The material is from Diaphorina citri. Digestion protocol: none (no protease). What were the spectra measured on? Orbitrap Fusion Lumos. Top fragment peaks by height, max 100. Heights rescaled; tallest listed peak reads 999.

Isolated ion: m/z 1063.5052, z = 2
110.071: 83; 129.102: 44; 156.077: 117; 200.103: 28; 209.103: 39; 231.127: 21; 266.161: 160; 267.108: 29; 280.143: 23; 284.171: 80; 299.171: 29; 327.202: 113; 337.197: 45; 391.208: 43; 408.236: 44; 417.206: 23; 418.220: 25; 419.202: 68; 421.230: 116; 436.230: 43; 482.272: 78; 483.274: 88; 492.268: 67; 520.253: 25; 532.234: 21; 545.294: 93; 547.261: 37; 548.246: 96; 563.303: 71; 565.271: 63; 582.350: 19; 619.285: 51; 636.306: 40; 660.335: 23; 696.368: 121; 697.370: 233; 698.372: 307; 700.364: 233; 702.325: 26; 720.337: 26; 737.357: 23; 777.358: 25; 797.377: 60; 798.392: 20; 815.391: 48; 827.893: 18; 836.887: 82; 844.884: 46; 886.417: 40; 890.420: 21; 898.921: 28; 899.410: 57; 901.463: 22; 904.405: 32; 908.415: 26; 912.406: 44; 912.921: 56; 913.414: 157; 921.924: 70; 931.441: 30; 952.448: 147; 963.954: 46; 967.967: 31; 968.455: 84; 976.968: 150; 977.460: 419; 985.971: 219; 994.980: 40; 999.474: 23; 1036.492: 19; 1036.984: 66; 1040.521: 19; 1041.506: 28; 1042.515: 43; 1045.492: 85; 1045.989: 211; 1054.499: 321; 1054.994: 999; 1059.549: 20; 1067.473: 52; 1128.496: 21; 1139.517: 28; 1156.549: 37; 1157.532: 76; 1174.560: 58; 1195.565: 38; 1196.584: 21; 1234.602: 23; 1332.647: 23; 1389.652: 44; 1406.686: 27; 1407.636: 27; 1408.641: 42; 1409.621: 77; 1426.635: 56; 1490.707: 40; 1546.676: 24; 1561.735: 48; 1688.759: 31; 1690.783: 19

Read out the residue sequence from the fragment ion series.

Given a precursor m/z of 1063.5052 and a charge of 2+, the neutral mass equals 2124.996 Da.

The y ladder begins at 19.018 (water plus a proton) and is read from the C-terminus:
y1 156.077: +137.059 = H
y2 284.171: +128.094 = K
y3 421.230: +137.059 = H
y4 492.268: +71.038 = A
y5 563.303: +71.035 = A
y6 700.364: +137.061 = H
y7 815.391: +115.027 = D
y8 952.448: +137.057 = H
y9 1067.473: +115.025 = D
y10 1195.565: +128.092 = K
y12 1389.652: +194.087 = tentatively G + H, or P + P, order unknown
y13 1490.707: +101.055 = T
y14 1561.735: +71.028 = A
y15 1690.783: +129.048 = E
Interval from the last y ion to the full peptide (MH+): 435.22 = a gap (residues unknown)

From a start of one proton (1.007), the b ions read from the N-terminal end:
b2 200.103: +199.096 = tentatively A + Q, order unknown
b3 299.171: +99.068 = V
b4 436.230: +137.059 = H
b5 565.271: +129.041 = E
b6 636.306: +71.035 = A
b7 737.357: +101.051 = T
b9 931.441: +194.084 = tentatively G + H, order unknown
b11 1174.560: +243.119 = tentatively D + K, or G + W, or R + S, order unknown
b13 1426.635: +252.075 = tentatively D + H, order unknown

Putting the steps together: {199.096}VHEAT{194.084}KDHDHAAHKH. This is not a full sequence.

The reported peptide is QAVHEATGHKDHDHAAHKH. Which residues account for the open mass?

QA accounts for the 199.096 gap (calc. 199.096).
GH accounts for the 194.084 gap (calc. 194.080).
Calculated mass 2124.995 Da; observed 2124.996 Da.

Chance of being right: 99%
Ion assignments:
Imm-H 110.071
y1 156.077
b2 200.103
int(HA) 209.103
y2-H2O 266.161
int(HE) 267.108
y2 284.171
b3 299.171
int(AHK) 337.197
a4 408.236
b4-H2O 418.220
b4-NH3 419.202
y3 421.230
b4 436.230
y4 492.268
b5-H2O 547.261
b5-NH3 548.246
y5 563.303
b5 565.271
b6-NH3 619.285
b6 636.306
y6 700.364
b7-NH3 720.337
b7 737.357
b8-NH3 777.358
y7-H2O 797.377
y7 815.391
y15-H2O++ 836.887
b16-NH3++ 844.884
b17-H2O++ 912.921
b17++ 921.924
b9 931.441
y8 952.448
y17++ 963.954
b18-H2O++ 976.968
b18-NH3++ 977.460
b18++ 985.971
y18++ 999.474
b10-NH3 1042.515
p-H2O++ 1054.499
p-NH3++ 1054.994
y9 1067.473
b11-H2O 1156.549
b11-NH3 1157.532
b11 1174.560
y10 1195.565
y11 1332.647
y12 1389.652
b13-H2O 1408.641
b13-NH3 1409.621
b13 1426.635
y13 1490.707
b14-NH3 1546.676
y14 1561.735
b16-NH3 1688.759
y15 1690.783